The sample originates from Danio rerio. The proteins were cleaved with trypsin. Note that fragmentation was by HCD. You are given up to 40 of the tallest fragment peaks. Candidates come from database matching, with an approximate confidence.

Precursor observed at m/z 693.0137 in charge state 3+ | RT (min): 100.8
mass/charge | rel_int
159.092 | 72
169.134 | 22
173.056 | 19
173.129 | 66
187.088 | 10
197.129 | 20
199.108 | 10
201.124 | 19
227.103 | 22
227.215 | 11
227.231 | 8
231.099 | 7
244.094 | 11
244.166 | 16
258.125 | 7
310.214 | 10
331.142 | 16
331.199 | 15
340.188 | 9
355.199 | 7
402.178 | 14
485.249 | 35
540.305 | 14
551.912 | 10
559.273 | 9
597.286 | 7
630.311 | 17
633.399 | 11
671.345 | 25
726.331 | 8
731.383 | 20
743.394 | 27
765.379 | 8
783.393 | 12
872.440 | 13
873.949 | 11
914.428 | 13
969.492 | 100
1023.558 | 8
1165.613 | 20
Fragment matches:
159.092	imm W
731.383	y13 2+
331.142	b3
402.178	b4
633.399	y5
873.949	y16 2+
1023.558	y9
Proposed sequence: SGWAVDPFGHSATMPYLLK
Probability correct: 0.90
Modifications: none | Mass error: +2.6 ppm | Bond coverage: 5 of 18 | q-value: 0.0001 | From protein: Alpha-mannosidase 2x isoform X1 (man2a2, A0AC58IXE3) | Protein's organism: Danio rerio | Residues the ladder does not order: S1-W3, V5-D6, P7-H10, S11-M14, P15-K19
Probable second peptide in the scan: DGAPVITEMPVPELAADEPK (3+, m/z 693.68): b2 173.056, b3 244.094, y2 244.166, y5 559.273, y6 630.311, y7 743.394, b8 783.393, y8 872.440, b9 914.428, y9 969.492, y11 1165.613